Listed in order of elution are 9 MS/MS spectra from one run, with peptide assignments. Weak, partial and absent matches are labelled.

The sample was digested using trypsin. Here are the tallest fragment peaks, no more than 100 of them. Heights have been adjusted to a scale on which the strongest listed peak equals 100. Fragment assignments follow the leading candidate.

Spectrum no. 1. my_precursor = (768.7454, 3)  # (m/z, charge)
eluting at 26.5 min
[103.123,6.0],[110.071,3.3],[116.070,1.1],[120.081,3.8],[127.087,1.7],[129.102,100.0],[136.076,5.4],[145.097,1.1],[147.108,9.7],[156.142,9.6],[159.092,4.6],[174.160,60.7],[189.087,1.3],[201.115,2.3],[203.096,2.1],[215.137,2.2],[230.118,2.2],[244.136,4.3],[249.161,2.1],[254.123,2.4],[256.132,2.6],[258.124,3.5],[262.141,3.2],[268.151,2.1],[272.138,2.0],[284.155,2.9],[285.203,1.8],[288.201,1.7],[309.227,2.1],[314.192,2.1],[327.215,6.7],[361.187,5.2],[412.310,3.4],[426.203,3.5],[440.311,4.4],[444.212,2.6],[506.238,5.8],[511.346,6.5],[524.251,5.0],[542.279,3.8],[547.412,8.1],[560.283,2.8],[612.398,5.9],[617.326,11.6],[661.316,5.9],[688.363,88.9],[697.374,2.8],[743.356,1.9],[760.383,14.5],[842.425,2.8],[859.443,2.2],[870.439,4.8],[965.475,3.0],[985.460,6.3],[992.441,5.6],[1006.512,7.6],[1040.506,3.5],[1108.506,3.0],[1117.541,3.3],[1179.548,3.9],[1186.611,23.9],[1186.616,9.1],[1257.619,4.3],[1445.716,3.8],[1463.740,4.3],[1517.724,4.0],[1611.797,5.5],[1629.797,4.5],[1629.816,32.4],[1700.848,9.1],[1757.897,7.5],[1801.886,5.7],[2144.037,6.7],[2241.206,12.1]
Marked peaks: imm(F) = 120.081; y1-H2O+ = 129.102; y2+ = 262.141; y10-H2O++ = 560.283; y6+ = 661.316; y7-NH3+ = 743.356; y7+ = 760.383; y8-NH3+ = 842.425; y8+ = 859.443; y9+ = 1006.512
Peptide: KVIITAPSADAPMFVVGVNEDK picked at isotope +3 (60%)

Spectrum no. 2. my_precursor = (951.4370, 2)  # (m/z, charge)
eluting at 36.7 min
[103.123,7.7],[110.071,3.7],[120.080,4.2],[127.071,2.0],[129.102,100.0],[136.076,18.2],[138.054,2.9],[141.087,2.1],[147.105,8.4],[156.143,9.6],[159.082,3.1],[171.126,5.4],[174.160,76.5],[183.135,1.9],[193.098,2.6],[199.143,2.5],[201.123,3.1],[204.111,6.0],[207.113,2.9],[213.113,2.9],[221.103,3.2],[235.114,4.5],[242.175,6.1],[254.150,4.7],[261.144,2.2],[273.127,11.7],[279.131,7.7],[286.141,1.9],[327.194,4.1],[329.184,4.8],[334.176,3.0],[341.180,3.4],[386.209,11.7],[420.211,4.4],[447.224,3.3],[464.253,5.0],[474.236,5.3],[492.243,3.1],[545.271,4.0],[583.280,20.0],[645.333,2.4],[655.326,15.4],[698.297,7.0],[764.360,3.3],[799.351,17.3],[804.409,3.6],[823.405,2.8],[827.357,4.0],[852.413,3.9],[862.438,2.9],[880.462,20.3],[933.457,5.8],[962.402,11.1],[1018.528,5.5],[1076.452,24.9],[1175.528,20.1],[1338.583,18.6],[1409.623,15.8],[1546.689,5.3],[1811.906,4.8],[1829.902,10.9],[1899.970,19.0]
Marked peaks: y1-H2O+ = 129.102; imm(Y) = 136.076; b3-H2O+ = 254.150; b4+ = 329.184; internal LGY = 334.176; y4+ = 420.211; a5+ = 464.253; b5-H2O+ = 474.236; b5+ = 492.243; b6-H2O+ = 545.271; y5+ = 583.280; y6+ = 698.297; y7+ = 799.351; y8+ = 962.402; y9+ = 1076.452; y10+ = 1175.528; y11+ = 1338.583; y12+ = 1409.623
Peptide: ASLGYAYVNYTDYESGK picked at isotope +1 (99%)

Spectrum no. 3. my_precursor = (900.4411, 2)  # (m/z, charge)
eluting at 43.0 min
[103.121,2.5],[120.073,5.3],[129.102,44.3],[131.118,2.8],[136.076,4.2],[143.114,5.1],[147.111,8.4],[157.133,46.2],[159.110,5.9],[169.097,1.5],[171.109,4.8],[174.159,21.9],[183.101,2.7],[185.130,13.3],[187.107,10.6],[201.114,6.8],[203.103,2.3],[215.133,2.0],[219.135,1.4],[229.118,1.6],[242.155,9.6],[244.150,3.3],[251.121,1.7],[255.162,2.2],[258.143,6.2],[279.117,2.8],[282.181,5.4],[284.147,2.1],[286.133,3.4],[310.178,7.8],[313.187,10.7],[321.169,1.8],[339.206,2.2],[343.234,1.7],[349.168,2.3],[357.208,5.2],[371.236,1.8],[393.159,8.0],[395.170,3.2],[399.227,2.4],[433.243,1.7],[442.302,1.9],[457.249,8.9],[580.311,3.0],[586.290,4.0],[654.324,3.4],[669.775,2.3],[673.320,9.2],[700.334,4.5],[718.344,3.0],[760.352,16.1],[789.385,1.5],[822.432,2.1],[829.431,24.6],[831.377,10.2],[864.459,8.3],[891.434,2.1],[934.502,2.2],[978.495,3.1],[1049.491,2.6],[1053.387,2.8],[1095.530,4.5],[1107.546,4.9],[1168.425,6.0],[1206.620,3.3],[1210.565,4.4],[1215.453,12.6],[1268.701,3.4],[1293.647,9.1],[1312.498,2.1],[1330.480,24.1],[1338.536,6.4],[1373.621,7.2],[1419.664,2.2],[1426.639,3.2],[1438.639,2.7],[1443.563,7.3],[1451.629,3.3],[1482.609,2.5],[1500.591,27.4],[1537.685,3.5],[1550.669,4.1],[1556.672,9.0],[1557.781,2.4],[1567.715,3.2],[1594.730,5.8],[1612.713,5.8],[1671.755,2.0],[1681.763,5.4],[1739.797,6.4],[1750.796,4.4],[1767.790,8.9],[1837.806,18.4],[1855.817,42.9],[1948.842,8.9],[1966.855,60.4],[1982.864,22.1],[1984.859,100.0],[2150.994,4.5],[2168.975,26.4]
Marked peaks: y1-H2O+ = 129.102; y1+ = 147.111; a2+ = 251.121; b2+ = 279.117; b3+ = 393.159; y6+ = 654.324; y8+ = 864.459; p-NH3++ = 891.434; y9+ = 978.495; y10+ = 1107.546; y11+ = 1206.620; y12+ = 1293.647
Peptide: MFNISVENPLGSEHPK picked at isotope +1 (75%)

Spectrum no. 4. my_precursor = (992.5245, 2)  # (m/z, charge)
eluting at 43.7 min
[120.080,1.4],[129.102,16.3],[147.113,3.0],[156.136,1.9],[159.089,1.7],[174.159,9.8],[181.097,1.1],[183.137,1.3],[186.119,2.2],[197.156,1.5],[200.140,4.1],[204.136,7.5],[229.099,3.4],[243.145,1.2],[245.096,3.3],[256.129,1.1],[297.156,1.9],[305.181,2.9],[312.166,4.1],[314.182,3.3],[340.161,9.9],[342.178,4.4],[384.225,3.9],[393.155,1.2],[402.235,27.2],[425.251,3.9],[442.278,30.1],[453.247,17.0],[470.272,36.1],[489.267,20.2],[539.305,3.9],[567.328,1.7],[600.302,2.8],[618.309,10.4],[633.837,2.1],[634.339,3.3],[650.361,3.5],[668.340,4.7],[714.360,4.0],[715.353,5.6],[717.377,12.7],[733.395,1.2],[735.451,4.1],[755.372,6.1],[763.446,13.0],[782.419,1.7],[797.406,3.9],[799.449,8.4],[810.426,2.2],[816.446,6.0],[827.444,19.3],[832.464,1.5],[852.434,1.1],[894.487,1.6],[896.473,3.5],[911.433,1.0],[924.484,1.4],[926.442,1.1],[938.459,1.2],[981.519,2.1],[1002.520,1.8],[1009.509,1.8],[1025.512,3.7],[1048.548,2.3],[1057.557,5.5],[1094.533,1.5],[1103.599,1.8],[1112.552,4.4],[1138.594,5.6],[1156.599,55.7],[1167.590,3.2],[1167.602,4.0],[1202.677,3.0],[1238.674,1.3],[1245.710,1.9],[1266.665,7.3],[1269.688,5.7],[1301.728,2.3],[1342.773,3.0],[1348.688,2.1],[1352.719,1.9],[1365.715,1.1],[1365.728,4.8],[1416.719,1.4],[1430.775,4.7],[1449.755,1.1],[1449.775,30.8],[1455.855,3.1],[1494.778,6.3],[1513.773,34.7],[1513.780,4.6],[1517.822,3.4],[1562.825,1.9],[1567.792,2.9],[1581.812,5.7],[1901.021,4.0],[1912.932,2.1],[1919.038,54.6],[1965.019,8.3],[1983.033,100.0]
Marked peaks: y1-H2O+ = 129.102; y1+ = 147.113; y2+ = 204.136; b3+ = 243.145; internal PM[+15.9949] = 245.096; internal PTG = 256.129; y3+ = 305.181; b4-NH3+ = 340.161; internal GGNI = 342.178; y4-H2O+ = 384.225; y4+ = 402.235; a5+ = 442.278; b5-NH3+ = 453.247; b5+ = 470.272; y5+ = 489.267; b6+ = 567.328; y6-H2O+ = 600.302; y6+ = 618.309; b12++ = 633.837; b12++ iso1 = 634.339; b7-CH4SO+ = 650.361; internal PGWVVE = 668.340; b7+ = 714.360; y7+ = 717.377; b8-CH4SO+ = 763.446; a8+ = 799.449; y8+ = 816.446; b8+ = 827.444; b10+ = 981.519; y9+ = 1002.520; b11-CH4SO+ = 1103.599; y11-H2O+ = 1138.594; y11+ = 1156.599; b11+ = 1167.602; a12+ = 1238.674; b12+ = 1266.665; y12+ = 1269.688; b13-CH4SO+ = 1301.728; y13-CH4SO+ = 1352.719; b13+ = 1365.728; y13+ = 1416.719; b14-CH4SO+ = 1430.775; y14-CH4SO+ = 1449.775; b14+ = 1494.778; y14+ = 1513.773; b15+ = 1581.812; p+ = 1983.033
Peptide: KGGNIPM[+15.9949]IPGWVVESPTGK picked at isotope +1 (99%)

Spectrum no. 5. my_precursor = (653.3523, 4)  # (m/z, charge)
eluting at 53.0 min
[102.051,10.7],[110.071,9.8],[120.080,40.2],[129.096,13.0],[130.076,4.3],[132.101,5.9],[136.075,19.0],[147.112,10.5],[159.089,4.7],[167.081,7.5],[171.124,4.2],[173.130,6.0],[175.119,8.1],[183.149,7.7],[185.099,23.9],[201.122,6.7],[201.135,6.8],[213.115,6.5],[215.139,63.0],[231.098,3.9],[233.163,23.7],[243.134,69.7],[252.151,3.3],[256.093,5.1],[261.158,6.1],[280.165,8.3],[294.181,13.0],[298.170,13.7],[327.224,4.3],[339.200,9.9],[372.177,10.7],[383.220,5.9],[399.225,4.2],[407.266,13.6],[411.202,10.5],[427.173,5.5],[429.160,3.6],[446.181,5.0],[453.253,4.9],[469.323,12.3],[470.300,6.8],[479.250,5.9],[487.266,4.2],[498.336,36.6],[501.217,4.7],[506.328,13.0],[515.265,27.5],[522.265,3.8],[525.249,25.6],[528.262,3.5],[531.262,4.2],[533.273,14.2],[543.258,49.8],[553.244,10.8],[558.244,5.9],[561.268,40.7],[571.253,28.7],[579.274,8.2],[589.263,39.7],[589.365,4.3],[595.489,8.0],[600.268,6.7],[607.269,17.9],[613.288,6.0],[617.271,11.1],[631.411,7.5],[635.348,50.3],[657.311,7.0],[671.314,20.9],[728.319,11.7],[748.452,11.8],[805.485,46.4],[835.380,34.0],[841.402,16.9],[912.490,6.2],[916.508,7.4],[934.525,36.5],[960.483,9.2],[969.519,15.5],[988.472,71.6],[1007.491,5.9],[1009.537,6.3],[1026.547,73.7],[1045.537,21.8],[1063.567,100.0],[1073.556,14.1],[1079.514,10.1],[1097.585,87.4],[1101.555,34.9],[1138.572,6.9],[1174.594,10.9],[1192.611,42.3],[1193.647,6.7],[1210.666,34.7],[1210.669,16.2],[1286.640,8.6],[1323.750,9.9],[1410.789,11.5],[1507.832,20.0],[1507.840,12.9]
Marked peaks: imm(H) = 110.071; imm(F) = 120.080; imm(Y) = 136.075; y1+ = 175.119; a2+ = 233.163; b2+ = 261.158; y4+ = 498.336; a8+ = 960.483; y8+ = 969.519; b8+ = 988.472; y9+ = 1026.547; a9+ = 1073.556; y10+ = 1097.585; b9+ = 1101.555; y11-NH3+ = 1193.647; y11+ = 1210.669; y12+ = 1323.750; y13+ = 1410.789; y14+ = 1507.840
Peptide: FLDERPTEIPSILAGGYNHPLLR picked at isotope +2 (99%)

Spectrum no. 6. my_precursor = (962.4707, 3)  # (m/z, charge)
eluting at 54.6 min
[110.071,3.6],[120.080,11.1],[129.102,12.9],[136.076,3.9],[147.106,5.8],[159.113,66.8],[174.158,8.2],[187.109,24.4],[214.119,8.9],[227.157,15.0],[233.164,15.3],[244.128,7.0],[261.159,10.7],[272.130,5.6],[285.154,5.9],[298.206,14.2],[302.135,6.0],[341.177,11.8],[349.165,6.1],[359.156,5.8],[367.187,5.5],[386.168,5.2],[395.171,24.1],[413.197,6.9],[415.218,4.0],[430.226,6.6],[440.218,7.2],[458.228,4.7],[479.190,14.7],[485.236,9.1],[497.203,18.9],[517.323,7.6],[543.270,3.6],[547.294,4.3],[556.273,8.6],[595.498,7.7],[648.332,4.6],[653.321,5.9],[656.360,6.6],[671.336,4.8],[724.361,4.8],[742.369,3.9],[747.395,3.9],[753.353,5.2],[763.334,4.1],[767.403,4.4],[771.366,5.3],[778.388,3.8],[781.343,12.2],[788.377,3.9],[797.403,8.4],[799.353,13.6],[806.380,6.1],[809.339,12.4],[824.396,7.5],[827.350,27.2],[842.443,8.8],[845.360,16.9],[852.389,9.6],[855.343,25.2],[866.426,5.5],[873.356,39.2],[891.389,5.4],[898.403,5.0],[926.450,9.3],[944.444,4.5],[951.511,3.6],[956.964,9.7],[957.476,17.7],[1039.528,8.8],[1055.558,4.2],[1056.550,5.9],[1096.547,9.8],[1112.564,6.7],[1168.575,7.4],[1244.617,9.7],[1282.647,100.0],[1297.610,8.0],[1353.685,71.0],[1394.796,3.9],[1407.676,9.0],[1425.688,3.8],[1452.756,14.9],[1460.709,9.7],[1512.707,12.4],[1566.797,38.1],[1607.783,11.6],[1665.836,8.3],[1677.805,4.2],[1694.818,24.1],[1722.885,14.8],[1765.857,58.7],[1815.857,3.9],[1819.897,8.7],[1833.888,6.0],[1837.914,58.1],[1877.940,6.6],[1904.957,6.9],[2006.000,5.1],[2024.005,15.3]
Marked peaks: imm(H) = 110.071; y1-H2O+ = 129.102; internal NVA = 285.154; internal SVD = 302.135; internal SVDG = 359.156; internal DGVN = 386.168; y3+ = 415.218; y4+ = 543.270; y5+ = 656.360; b7-NH3+ = 845.360; y8+ = 957.476; y9-NH3+ = 1039.528; y9+ = 1056.550; y10-NH3+ = 1168.575; y11+ = 1282.647; y12+ = 1353.685; y13+ = 1452.756; y14+ = 1566.797; y16+ = 1722.885; b17-CH4SO+ = 1765.857; y17-H2O+ = 1819.897; y17+ = 1837.914; y19-H2O+ = 2006.000; y19+ = 2024.005
Peptide: N[+0.9840]RSM[+15.9949]KPMSVDGVNVAPEVDSVLQHMK (65%); else NRSM[+15.9949]KPMSVDGVNVAPEVDSVLQHMK picked at isotope +1 (10%); else NRSMKPM[+15.9949]SVDGVNVAPEVDSVLQHMK picked at isotope +1 (10%)

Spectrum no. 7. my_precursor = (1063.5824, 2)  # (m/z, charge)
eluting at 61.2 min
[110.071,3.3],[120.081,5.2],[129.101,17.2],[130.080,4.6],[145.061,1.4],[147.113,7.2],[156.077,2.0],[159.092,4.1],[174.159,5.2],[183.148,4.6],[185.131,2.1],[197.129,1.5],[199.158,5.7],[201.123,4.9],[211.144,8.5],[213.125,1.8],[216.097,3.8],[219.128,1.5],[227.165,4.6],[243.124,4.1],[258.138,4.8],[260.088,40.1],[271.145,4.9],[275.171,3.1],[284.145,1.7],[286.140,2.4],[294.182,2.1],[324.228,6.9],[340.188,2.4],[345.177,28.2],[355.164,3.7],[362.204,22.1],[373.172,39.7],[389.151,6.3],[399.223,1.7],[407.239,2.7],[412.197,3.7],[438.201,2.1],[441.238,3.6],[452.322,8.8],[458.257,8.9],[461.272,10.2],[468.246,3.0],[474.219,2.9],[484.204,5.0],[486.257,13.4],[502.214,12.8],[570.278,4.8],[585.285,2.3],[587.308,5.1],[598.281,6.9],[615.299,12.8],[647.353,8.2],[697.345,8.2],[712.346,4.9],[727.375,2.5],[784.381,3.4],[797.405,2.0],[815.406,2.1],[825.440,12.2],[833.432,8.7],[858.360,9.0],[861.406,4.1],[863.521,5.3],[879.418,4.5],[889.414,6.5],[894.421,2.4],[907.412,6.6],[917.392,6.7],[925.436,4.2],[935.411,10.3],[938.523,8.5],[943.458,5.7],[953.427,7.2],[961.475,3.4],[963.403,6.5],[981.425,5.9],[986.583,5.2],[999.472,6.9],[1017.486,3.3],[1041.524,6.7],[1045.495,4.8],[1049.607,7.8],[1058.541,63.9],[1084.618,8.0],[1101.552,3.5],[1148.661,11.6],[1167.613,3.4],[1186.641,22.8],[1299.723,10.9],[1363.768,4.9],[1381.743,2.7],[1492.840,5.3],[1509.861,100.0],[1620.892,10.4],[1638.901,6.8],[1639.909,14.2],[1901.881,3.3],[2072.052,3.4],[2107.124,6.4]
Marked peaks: y1-H2O+ = 129.101; b2+ = 145.061; y1+ = 147.113; imm(W) = 159.092; internal PL-CO = 183.148; internal PL = 211.144; internal SQ = 216.097; b3+ = 260.088; y2+ = 275.171; internal GDI = 286.140; internal PLL = 324.228; internal IEP = 340.188; y3-NH3+ = 345.177; b4-H2O+ = 355.164; y3+ = 362.204; b4+ = 373.172; internal GDII = 399.223; internal PQW = 412.197; internal PLLK = 452.322; y4+ = 461.272; b5-H2O+ = 468.246; b5+ = 486.257; a6+ = 587.308; internal PQWW = 598.281; b6+ = 615.299; y5+ = 647.353; internal PQWWV = 697.345; b7+ = 712.346; internal PQWWVS = 784.381; b8+ = 825.440; y6+ = 833.432; b9+ = 938.523; y8-NH3+ = 1041.524; y8+ = 1058.541; y9+ = 1186.641; y10+ = 1299.723; y12-NH3+ = 1492.840; y12+ = 1509.861; y13-H2O+ = 1620.892; y13+ = 1638.901; y13+ iso1 = 1639.909
Peptide: SGDIIEPLLKPQWWVSQK picked at isotope +2 (99%)

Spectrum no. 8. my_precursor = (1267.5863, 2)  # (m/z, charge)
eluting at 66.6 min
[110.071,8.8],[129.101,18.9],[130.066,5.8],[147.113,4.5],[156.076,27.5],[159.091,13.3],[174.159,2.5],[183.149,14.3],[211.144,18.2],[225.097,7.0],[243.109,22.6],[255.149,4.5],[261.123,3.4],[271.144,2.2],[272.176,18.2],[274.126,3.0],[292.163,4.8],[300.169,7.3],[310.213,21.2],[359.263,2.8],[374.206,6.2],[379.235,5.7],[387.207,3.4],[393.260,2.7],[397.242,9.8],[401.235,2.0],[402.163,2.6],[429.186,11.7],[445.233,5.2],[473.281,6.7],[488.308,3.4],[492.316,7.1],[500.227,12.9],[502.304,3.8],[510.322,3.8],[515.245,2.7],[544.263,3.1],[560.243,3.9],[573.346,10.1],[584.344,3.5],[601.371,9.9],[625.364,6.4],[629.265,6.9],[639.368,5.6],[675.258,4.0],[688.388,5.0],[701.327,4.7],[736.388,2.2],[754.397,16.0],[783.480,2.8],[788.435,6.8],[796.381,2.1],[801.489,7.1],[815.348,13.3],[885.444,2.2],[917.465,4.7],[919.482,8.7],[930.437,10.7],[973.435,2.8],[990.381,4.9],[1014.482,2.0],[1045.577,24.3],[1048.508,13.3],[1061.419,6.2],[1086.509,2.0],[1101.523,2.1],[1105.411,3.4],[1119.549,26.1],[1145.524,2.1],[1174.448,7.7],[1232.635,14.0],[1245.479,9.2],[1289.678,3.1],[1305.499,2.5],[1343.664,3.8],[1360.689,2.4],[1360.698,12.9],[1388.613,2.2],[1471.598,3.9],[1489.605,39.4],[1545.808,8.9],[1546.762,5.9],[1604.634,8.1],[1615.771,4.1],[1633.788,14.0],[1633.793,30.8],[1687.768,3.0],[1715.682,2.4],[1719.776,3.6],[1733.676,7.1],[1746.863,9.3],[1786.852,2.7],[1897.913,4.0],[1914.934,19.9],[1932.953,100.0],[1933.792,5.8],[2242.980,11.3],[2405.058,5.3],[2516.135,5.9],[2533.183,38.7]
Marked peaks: imm(H) = 110.071; y1+ = 156.076; imm(W) = 159.091; y2-H2O+ = 225.097; y2+ = 243.109; b2+ = 292.163; internal PIV = 310.213; internal YPI = 374.206; internal PIVS = 397.242; y3+ = 429.186; y4+ = 500.227; b4+ = 502.304; b5-NH3+ = 584.344; b5+ = 601.371; y5+ = 629.265; internal PIVSIE = 639.368; internal PFAEDD = 675.258; b13-H2O++ = 736.388; b7-H2O+ = 783.480; b7+ = 801.489; y6+ = 815.348; y9+ = 1174.448; y10+ = 1245.479; b11+ = 1289.678; b12+ = 1360.698; y12-H2O+ = 1471.598; y12+ = 1489.605; y13+ = 1604.634; y14-H2O+ = 1715.682; y14+ = 1733.676; y16+ = 1933.792; y19+ = 2242.980
Peptide: KYPIVSIEDPFAEDDWEAWSH (99%)

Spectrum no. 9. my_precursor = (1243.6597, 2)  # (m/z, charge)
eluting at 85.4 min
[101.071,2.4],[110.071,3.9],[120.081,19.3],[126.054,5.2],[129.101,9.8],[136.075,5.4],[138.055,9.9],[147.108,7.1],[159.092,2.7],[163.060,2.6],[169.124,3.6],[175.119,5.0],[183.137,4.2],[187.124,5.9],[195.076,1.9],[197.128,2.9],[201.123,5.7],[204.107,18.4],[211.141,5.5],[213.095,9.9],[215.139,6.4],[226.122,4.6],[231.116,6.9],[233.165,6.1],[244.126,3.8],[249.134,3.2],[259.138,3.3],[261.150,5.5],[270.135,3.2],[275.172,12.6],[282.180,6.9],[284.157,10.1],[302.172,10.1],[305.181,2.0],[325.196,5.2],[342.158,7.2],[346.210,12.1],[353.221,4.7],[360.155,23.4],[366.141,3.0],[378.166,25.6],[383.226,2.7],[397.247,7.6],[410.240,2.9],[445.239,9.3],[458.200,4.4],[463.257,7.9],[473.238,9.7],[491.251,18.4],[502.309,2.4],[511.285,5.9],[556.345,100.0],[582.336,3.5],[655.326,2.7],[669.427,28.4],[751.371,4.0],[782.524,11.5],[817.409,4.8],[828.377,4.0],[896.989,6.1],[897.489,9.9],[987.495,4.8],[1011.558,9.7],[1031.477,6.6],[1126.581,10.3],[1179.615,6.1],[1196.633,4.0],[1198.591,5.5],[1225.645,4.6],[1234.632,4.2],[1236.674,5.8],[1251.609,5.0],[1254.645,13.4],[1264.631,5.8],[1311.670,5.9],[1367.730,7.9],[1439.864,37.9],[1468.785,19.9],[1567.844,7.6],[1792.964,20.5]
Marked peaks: imm(Q) = 101.071; imm(F) = 120.081; imm(Y) = 136.075; y1+ = 175.119; b2+ = 201.123; b3-H2O+ = 284.157; b3+ = 302.172; b4-H2O+ = 397.247; y4+ = 582.336; y16++ = 896.989; y16++ iso1 = 897.489; y8+ = 1011.558; y9+ = 1126.581; p-NH3++ = 1234.632; y10+ = 1254.645; y11+ = 1367.730; y12+ = 1468.785; y13+ = 1567.844; y16+ = 1792.964
Peptide: SLTLYDPGAVTLQDLSTQFFLR picked at isotope +1 (99%)